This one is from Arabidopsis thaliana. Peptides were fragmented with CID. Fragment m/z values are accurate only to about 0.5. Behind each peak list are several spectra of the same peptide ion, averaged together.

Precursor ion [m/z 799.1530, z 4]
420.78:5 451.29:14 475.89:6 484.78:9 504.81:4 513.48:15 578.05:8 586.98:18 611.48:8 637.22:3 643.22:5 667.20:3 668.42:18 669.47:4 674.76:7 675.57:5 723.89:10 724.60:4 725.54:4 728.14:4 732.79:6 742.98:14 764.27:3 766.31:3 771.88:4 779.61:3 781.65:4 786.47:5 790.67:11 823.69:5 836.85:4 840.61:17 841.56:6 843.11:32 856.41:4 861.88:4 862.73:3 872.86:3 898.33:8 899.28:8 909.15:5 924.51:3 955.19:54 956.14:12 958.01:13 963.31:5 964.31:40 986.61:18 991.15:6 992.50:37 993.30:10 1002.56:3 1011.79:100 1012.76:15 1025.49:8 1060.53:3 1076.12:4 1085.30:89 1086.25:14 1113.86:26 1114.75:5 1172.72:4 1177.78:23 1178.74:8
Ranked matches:
#1 (+304.21)-SQIC(+57.02)MVGDRLDTDILFGQN(+0.98)GGC(+57.02)K(+304.21) (confidence 0.95)
Chemical formula: C120[13C]14H221N37[15N]2O44S3
Calculated mass: 3192.5827 Da
Intensity explained: 53%
Bond coverage: 10 of 22
Order taken from the database: S1-M5, V6-D11, T12-I14, N19-G20
Matched peaks: y1 +K(+304.21) = 451.29, y2 +C(+57.02) = 611.48, y3 +G = 668.42, y5 +N(+0.98)G = 840.61, y6 2+ +Q = 484.78, y7 +G = 1025.49, y7 2+ = 513.48, y8 +F = 1172.72, y8 2+ = 586.98, b5 = 924.51, b11 2+ = 790.67, b14 2+ +TDI = 955.19, b15 2+ +L = 1011.79, b16 2+ +F = 1085.30, b17 2+ +G = 1113.86, b18 2+ +Q = 1177.78, y3 13C = 669.47, y5 13C = 841.56